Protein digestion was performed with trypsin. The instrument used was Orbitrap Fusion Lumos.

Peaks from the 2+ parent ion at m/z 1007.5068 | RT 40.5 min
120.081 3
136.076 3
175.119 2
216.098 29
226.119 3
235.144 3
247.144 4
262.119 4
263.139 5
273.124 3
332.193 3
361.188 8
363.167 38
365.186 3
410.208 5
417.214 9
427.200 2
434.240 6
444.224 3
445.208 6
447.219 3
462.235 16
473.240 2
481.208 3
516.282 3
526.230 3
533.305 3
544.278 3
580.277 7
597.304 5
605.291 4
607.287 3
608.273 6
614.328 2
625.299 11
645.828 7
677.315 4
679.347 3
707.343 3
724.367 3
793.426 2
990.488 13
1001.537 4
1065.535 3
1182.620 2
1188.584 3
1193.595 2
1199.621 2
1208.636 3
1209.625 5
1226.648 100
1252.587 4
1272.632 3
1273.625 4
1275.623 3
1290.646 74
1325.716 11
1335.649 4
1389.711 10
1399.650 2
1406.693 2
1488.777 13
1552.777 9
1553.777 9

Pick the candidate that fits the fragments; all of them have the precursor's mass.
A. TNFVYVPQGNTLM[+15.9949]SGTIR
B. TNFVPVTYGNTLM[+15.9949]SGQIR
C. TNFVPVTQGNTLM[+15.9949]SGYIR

Answer: A (TNFVYVPQGNTLM[+15.9949]SGTIR). Tally of matched b and y ions: 15 for A, 6 for B and 5 for C.

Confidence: 99%
Assigned peaks:
  120.081 F immonium
  136.076 Y immonium
  175.119 y1
  216.098 b2
  226.119 PQ internal
  235.144 VY-CO internal
  247.144 FV internal
  262.119 NF internal
  263.139 VY internal
  361.188 NFV internal
  363.167 b3
  410.208 FVY internal
  434.240 a4
  444.224 b4-H2O
  445.208 b4-NH3
  462.235 b4
  516.282 y5-NH3
  533.305 y5
  597.304 y11++
  607.287 b5-H2O
  608.273 b5-NH3
  625.299 b5
  645.828 y12++
  707.343 b6-NH3
  724.367 b6
  793.426 y7
  1001.537 y10-CH4SO
  1065.535 y10
  1193.595 y11
  1226.648 y12-CH4SO
  1272.632 y12-H2O
  1273.625 y12-NH3
  1290.646 y12
  1325.716 y13-CH4SO
  1389.711 y13
  1488.777 y14-CH4SO
  1552.777 y14
  1553.777 y14 isotope